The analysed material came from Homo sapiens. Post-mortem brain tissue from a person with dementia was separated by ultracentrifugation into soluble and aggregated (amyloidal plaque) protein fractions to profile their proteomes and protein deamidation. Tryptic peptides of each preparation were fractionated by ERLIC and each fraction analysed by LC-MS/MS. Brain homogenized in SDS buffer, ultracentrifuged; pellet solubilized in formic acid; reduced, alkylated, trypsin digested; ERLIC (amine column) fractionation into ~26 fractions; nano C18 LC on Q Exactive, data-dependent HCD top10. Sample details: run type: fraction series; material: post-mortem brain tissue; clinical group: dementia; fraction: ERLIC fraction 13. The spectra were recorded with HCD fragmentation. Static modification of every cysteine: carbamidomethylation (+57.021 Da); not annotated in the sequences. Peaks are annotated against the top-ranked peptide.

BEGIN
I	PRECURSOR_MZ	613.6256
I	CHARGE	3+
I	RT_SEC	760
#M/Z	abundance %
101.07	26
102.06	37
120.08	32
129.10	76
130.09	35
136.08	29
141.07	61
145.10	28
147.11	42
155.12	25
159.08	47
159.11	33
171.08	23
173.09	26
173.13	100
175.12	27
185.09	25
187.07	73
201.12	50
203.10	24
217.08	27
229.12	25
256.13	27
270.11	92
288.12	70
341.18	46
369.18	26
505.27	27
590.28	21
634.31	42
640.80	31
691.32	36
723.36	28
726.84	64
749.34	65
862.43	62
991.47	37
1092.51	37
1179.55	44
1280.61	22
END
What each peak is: 147.11: y1 +K | 505.27: y4 +SRD | 634.31: y5 +E | 749.34: y6 +D | 862.43: y7 +L | 991.47: y8 +E | 1092.51: y9 +T | 1179.55: y10 +S | 590.28: y10^2+ | 640.80: y11^2+ +T | 691.32: y12^2+ +T | 726.84: y13^2+ +A | 187.07: b2 +AD | 288.12: b3 +T | 129.10: y1-H2O | 130.09: y1-NH3 | 270.11: b3-H2O | 369.18: b4-H2O | 159.08: a2 | 145.10: int. AT-CO | 173.09: int. AT | 173.13: int. TV-CO | 185.09: int. TT-H2O | 201.12: int. TV | 203.10: int. TT | 217.08: int. DT | 229.12: int. LD | 102.06: imm. E
Likeliest peptide: ADTVATTSTELDESRDK, almost certain
Formula: C73H123N21O34
Theoretical neutral mass: 1837.8541 Da
Backbone bonds with an ion: 13 of 16
From protein: DmX-like protein 2 (DMXL2, Q8TDJ6)
Residues: 1538-1554
Organism: Homo sapiens
Neutral mass: 1837.855 Da
Order taken from the database: A1-D2, S14-D16